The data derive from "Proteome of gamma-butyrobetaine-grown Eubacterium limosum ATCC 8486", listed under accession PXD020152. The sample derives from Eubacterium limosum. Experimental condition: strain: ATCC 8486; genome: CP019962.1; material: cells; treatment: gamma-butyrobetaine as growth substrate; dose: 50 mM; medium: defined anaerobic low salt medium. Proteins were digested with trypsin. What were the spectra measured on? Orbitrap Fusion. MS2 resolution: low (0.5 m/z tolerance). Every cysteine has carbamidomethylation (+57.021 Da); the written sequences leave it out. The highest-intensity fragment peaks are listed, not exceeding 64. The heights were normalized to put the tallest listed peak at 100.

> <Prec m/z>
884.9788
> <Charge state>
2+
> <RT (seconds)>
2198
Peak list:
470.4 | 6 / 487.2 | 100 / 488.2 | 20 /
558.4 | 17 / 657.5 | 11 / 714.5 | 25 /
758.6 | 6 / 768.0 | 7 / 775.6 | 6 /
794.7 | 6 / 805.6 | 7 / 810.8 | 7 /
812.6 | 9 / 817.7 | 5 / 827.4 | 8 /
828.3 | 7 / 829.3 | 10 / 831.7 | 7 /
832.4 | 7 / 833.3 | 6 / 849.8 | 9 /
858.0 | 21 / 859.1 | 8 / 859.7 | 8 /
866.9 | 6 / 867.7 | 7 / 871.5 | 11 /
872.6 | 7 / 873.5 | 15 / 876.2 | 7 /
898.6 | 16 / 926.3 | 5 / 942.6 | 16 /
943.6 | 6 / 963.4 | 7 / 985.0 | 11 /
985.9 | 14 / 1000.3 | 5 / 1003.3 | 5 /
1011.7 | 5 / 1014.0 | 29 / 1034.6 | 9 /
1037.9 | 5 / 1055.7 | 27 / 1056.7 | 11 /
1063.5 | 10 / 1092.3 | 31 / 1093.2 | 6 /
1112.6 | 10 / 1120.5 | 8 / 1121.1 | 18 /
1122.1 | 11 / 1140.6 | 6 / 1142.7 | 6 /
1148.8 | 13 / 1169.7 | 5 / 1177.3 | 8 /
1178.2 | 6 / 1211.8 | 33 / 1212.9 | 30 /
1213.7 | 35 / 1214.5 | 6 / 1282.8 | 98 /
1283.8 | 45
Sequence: LDADMVILAIGVAPENK
P(correct): 99%
Modified residues: none | Precursor mass error: -0.6 ppm | Intensity explained: 55% | Bond coverage: 7 of 16 | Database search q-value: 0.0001 | Observed mass: 1767.943 Da | Residues whose order the peaks leave open: L1-I7, P14-K17
Assignments: y4 487.2, y4 isotope 488.2, y5 558.4, y6 657.5, y7 714.5, b7 758.6, y8 827.4, b8 871.5, b8 isotope 872.6, precursor-H2O 2+ 876.2, y9 898.6, b9 942.6, b9 isotope 943.6, y10 1011.7, b10 1055.7, b10 isotope 1056.7, b11 1112.6, b12 1211.8, b12 isotope 1212.9, b13 1282.8, b13 isotope 1283.8